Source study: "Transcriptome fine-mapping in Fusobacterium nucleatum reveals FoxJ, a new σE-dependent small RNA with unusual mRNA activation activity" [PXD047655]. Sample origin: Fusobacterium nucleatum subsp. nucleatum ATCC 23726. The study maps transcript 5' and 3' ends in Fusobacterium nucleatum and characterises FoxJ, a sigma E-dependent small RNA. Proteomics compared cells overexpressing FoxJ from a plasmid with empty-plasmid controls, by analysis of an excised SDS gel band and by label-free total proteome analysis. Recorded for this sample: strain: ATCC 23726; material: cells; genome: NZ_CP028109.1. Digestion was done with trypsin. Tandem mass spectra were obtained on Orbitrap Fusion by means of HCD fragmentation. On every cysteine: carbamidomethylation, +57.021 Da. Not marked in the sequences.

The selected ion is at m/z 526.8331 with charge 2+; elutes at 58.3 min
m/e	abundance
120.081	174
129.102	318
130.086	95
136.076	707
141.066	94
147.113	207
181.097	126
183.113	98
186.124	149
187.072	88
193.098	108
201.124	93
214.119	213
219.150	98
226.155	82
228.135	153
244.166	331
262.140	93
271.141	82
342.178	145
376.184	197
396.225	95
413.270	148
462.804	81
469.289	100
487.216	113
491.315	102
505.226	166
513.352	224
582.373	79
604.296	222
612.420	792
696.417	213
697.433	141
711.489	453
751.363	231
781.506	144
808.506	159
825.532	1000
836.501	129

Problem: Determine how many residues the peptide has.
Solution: 10 residues long.

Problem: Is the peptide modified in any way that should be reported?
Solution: No reportable modification.

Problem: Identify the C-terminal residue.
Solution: Lysine (K).

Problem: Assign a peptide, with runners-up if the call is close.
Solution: AGVNVVRLPK, firm

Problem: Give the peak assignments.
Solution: 147.113 = y1, 244.166 = y2, 513.352 = y4, 612.420 = y5, 711.489 = y6, 825.532 = y7, 413.270 = y7^2, 462.804 = y8^2, 491.315 = y9^2, 228.135 = b3, 342.178 = b4, 696.417 = b7, 129.102 = y1-18, 130.086 = y1-17, 226.155 = y2-18, 808.506 = y7-17, 186.124 = int. VN-28, 214.119 = int. VN, 271.141 = int. GVN, 469.289 = int. NVVR

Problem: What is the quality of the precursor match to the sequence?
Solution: Taking 526.8324 as the calculated m/z, the error equals +1.4 ppm.

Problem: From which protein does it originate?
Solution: Citrate lyase subunit beta (citE, D5RB16), residues 89 to 98.